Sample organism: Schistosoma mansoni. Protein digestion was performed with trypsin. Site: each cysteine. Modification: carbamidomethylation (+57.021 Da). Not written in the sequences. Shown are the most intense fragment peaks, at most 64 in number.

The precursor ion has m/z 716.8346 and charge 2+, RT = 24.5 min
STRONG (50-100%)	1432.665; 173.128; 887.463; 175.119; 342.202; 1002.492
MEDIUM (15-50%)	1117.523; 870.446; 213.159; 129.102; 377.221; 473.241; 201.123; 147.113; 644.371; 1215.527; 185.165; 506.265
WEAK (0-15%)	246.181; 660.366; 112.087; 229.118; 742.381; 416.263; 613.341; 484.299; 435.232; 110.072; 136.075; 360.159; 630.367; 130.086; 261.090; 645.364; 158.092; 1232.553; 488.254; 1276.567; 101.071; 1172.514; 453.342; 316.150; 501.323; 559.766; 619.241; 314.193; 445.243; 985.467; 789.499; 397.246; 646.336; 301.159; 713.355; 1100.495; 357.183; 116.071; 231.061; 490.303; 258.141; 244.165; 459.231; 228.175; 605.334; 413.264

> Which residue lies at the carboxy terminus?
R = arginine.

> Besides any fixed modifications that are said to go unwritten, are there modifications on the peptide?
No.

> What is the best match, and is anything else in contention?
SIDDDQEEAVRR
Confidence: 99%

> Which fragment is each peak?
immonium Q	101.071
immonium R-NH3	112.087
y1-NH3	158.092
a2	173.128
y1	175.119
b2	201.123
int(ID)	229.118
int(DD)	231.061
y2-NH3	314.193
b3	316.150
y3-NH3	413.264
y7-H2O²⁺	435.232
y4-NH3	484.299
y4	501.323
y5-NH3	613.341
y5	630.367
y6-NH3	742.381
y7-NH3	870.446
y7	887.463
y8-NH3	985.467
y8	1002.492
y9-NH3	1100.495
y9	1117.523
y10-NH3	1215.527
y10	1232.553
prec	1432.665

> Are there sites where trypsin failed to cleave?
Missed after R11; count 1.

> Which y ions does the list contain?
y1, y4, y5, y7, y8, y9 and y10.

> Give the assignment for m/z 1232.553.
m/z 1232.553 represents y10, namely the last 10 residues (DDDQEEAVRR), charge 1+.

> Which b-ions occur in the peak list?
b2 and b3.